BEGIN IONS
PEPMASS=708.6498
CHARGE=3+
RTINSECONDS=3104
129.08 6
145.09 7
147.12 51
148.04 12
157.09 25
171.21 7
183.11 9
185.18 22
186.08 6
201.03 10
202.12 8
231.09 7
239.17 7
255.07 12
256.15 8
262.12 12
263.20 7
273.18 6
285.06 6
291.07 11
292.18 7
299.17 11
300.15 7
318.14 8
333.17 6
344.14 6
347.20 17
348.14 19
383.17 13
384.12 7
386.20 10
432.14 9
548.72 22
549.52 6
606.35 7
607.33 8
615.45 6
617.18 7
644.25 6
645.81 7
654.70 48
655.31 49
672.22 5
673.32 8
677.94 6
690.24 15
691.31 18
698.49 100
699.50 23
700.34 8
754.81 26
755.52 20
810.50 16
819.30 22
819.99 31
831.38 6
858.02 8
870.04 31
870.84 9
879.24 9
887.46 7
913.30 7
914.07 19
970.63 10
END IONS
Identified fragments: a(2) or y(1)-H2O 157.09 | b(2) 185.18 | y(2) 262.12 | b(3) 299.17 | b(4) 386.20 | y(9)^2+ 548.72 | y(10)^2+ 606.35 | y(11)^2+ 654.70 | y(12)^2+ 698.49 | y(13)^2+ 754.81 | y(14)-H2O^2+ 810.50 | y(14)^2+ 819.30 | y(15)^2+ 870.04 | y(7) 879.24 | y(17)^2+ 970.63
Candidates, best first: {"LANSTEISPDGC(+57.02)AC(+57.02)KEESR": "99%"}
Mods: carbamidomethylation on C12 and carbamidomethylation on C14; Mass error: +0.8 ppm; Explained intensity: 40%; Backbone bonds with an ion: 11 of 18; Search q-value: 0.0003; Source protein: RNA helicase Mov10l1 (Mov10l1, Q99MV5); Position in protein: 310-328

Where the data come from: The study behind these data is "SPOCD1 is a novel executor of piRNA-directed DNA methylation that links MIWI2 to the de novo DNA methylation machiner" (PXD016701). Source species: Mus musculus. Recorded for this sample: material: foetal testis; time: embryonic day 16.5; genotype: Spocd1 HA-tagged (Spocd1HA/+); treatment: benzonase; extract: anti-HA immunoprecipitation. Proteolysis: trypsin. Spectra from Orbitrap Fusion Lumos, fragmentation method HCD. Fragment tolerance: 0.5 m/z.